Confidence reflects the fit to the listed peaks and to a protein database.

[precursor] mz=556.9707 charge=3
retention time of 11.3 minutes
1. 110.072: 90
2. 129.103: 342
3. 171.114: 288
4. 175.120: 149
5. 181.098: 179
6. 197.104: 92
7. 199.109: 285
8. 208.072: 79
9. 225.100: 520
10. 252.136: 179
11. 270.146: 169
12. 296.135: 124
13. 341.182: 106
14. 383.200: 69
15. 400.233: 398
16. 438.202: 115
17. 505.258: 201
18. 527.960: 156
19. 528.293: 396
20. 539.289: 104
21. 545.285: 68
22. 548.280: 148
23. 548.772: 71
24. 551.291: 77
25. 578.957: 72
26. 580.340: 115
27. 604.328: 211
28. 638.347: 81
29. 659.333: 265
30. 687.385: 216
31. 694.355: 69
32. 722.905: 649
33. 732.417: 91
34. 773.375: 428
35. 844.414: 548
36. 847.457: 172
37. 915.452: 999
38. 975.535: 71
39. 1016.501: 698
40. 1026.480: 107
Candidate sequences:
1. SHAVDLAKDKVAMQR - 99%
Mods: none
Chemical formula: C70H121N23O22S
Error: +7.5 ppm
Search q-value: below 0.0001
Source protein: Chaperone protein DnaK (dnaK, A0A8S0WDN3)
Protein's organism: Acididesulfobacillus acetoxydans
Observed mass: 1667.890 Da
Peak identities: {"imm H": 110.072, "y1": 175.120, "a2": 197.104, "b2": 225.100, "b3": 296.135, "y4": 505.258, "y14^3": 527.960, "p-17^3": 551.291, "y10^2": 580.340, "y5": 604.328, "y12^2": 687.385, "b7": 694.355, "y13^2": 722.905, "y6": 732.417, "y7": 847.457, "y8": 975.535}

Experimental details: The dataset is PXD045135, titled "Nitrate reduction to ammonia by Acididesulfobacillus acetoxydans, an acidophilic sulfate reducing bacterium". The sample under study is from Acididesulfobacillus acetoxydans. Sample details: strain: DSM 29876; material: cells; medium: anoxic basal medium with glycerol and yeast extract; time: mid-exponential phase; treatment: sulfate as electron acceptor (20 mM sulfate). Proteolytic enzyme: trypsin. The instrument was Orbitrap Exploris 480, and the fragmentation method was HCD.